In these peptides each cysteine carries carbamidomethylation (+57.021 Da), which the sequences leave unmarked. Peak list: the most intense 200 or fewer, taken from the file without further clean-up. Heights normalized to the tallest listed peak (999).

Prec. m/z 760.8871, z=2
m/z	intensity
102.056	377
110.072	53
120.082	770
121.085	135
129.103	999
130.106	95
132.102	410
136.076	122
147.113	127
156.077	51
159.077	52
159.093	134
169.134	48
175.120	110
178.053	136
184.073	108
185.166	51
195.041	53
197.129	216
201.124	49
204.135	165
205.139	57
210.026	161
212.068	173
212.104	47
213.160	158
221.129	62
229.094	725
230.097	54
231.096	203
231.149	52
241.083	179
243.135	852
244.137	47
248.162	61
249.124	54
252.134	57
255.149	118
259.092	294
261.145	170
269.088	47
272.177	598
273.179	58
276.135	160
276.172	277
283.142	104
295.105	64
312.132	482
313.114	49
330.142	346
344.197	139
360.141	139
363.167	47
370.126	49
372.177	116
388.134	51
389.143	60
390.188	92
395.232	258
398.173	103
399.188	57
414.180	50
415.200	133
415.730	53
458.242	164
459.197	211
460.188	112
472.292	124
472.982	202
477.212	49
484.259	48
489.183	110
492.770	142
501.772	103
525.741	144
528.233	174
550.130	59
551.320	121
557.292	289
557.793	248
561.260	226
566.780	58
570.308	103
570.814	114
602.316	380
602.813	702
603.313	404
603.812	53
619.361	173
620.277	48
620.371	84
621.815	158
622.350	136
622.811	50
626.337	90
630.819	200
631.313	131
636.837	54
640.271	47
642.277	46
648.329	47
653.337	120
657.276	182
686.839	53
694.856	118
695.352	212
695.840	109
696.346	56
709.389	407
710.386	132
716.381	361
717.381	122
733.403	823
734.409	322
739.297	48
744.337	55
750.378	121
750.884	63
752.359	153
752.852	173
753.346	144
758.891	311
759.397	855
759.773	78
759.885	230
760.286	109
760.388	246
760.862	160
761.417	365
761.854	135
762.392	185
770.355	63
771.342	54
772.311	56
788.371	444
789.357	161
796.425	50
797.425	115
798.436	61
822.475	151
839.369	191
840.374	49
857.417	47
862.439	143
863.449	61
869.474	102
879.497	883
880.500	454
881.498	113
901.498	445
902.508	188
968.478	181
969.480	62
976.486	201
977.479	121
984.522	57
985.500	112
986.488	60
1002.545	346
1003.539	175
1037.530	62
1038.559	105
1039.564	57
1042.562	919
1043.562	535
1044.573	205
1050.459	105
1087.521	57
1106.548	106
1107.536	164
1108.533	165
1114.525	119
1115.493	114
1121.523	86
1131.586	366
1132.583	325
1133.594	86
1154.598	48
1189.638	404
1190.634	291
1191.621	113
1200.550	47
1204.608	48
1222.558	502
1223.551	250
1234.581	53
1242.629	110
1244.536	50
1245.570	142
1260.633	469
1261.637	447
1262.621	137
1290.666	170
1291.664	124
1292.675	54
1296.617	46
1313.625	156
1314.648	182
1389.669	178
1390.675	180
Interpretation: KFPVFNPATEEEL (very high)
PTMs: none
Theoretical neutral mass: 1519.7559 Da
Error: +2.5 ppm
Share of listed intensity explained: 31%
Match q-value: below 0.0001
Protein: Aldehyde dehydrogenase 1A1 (ALDH1A1, P00352)
Location: 37-49
Neutral mass: 1519.760 Da
Specificity: one end was not made by the enzyme
Order not fixed by the main ion series: K1-F2, P3-V4
Fragment ions: 132.102 y1, 261.145 y2, 390.188 y3, 620.277 y5, 788.371 y7, 276.172 b2, 472.292 b4, 619.361 b5, 733.403 b6, 415.730 b7++, 901.498 b8, 1002.545 b9, 501.772 b9++, 1131.586 b10, 1260.633 b11, 630.819 b11++, 1389.669 b12, 243.135 y2-H2O, 372.177 y3-H2O, 770.355 y7-H2O, 716.381 b6-NH3, 984.522 b9-H2O, 492.770 b9-H2O++, 557.292 b10-H2O++, 1242.629 b11-H2O, 621.815 b11-H2O++, 283.142 NPA internal, 344.197 FPV internal, 360.141 TEE internal, 370.126 EEE-H2O internal, 388.134 EEE internal, 399.188 PATE internal, 458.242 PVFN internal, 489.183 TEEE internal, 528.233 PATEE internal, 657.276 PATEEE internal, 102.056 imm(E), 120.082 imm(F), 121.085 imm(F) isotope, 244.137 y2-H2O isotope, 557.793 b10-H2O++ isotope, 717.381 b6-NH3 isotope, 734.409 b6 isotope, 902.508 b8 isotope, 1132.583 b10 isotope, 1133.594 b10 2nd isotope, 1261.637 b11 isotope, 1390.675 b12 isotope

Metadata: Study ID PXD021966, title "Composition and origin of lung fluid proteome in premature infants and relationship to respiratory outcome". The sample comes from Homo sapiens. Sample conditions: material: tracheal aspirate; clinical group: intubated premature infant with lung injury. Proteins were digested with trypsin. The instrument was Q Exactive, and the fragmentation method was HCD.